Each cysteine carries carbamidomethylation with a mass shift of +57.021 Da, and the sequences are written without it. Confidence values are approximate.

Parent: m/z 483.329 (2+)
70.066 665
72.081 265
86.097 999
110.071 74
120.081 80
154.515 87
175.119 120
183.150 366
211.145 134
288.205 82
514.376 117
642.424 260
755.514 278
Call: LPLQILLR
Estimated probability: 99%
Elemental formula: C46H84N12O10 | Theoretical neutral mass: 964.6433 Da | Precursor neutral mass: 964.643 Da
Fragment assignments:
175.119: y(1) +R
288.205: y(2) +L
514.376: y(4) +IL
642.424: y(5) +Q
755.514: y(6) +L
211.145: b(2) +LP
183.150: a(2)
70.066: Imm-P
86.097: Imm-L/I

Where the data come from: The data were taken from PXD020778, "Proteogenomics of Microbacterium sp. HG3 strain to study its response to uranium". Material from Microbacterium sp. was analysed. Sample conditions: strain: HG3. The protease used was trypsin. These spectra were measured on Q Exactive HF.